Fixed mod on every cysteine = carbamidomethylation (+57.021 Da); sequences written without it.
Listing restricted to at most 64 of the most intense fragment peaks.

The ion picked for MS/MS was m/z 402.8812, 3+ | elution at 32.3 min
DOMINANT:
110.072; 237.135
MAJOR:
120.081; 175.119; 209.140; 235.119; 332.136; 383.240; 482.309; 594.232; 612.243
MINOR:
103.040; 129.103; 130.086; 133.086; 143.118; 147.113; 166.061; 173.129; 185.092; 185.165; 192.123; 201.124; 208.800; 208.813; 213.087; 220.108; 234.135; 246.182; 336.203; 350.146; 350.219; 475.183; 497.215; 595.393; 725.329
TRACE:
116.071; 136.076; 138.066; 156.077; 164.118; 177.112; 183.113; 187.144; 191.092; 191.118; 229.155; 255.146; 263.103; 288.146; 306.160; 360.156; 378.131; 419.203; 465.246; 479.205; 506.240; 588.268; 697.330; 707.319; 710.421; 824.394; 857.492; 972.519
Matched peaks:
- 147.113: y1
- 246.182: y2
- 383.240: y3
- 192.123: y3++
- 482.309: y4
- 595.393: y5
- 710.421: y6
- 857.492: y7
- 972.519: y8
- 235.119: b2
- 350.146: b3
- 497.215: b4
- 612.243: b5
- 725.329: b6
- 824.394: b7
- 129.103: y1-H2O
- 130.086: y1-NH3
- 229.155: y2-NH3
- 332.136: b3-H2O
- 479.205: b4-H2O
- 594.232: b5-H2O
- 707.319: b6-H2O
- 697.330: a6
- 185.092: int PD-CO
- 209.140: int VH-CO
- 213.087: int PD
- 237.135: int VH
- 263.103: int DF
- 336.203: int VHV
- 350.219: int IVH
- 360.156: int PDF
- 378.131: int DFD
- 465.246: int DIVH
- 475.183: int PDFD
- 588.268: int PDFDI
- 110.072: Imm-H
- 120.081: Imm-F
Putative peptide: HPDFDIVHVK (99%)
Modifications: none | Error: +2.0 ppm | Share of listed intensity explained: 80% | Cleavages seen: 8 of 9 | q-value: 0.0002 | Neutral mass: 1205.622 Da | Stretches of unproven order: H1-P2

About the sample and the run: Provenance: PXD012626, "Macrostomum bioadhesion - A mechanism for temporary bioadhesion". Sample species: Macrostomum lignano. The sample: strain: DV1; material: tail tissue; extract: deglycosylated. Proteins were proteolysed with trypsin. Instrument = Q Exactive; fragmentation = HCD.